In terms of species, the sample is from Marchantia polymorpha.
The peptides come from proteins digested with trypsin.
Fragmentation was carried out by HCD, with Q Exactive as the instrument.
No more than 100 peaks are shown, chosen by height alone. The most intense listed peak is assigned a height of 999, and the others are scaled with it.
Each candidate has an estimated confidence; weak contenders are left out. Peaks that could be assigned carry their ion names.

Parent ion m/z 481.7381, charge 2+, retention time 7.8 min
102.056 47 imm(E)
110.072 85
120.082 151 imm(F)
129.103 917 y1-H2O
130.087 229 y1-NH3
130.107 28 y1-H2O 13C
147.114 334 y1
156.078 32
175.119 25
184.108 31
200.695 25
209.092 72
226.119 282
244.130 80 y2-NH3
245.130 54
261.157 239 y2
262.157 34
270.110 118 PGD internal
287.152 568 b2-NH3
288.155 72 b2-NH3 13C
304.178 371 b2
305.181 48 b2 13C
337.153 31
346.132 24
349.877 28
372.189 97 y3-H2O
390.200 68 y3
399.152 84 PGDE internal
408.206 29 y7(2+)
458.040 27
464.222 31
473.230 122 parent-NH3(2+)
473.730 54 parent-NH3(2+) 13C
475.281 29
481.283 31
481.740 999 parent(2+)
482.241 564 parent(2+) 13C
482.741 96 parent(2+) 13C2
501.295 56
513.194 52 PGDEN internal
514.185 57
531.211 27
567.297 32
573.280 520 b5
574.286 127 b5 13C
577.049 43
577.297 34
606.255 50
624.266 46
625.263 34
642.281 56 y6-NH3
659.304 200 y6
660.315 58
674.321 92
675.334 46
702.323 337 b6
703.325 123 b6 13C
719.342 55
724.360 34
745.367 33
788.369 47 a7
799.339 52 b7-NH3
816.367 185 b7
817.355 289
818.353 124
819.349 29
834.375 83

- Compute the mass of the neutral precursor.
  961.462 Da, from (m/z − 1.00728) × 2.

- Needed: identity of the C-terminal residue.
  It is lysine (K).

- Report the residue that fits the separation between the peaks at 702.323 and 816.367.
  The observed gap, 114.044, agrees with the residue mass of asparagine (N), 114.043.

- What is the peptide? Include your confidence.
  FRPGDENK (confidence 0.99)

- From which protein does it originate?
  Tyrosinase copper-binding domain-containing protein (Mp_5g19980, A0AAF6BK96), residues 584 to 591 (shared; other genes: 1).

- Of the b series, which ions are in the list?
  b2, b5, b6 and b7.

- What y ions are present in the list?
  y1, y2, y3, y6 and y7.

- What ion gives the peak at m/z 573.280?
  m/z 573.280 is b5: the first 5 residues (FRPGD), charge 1+.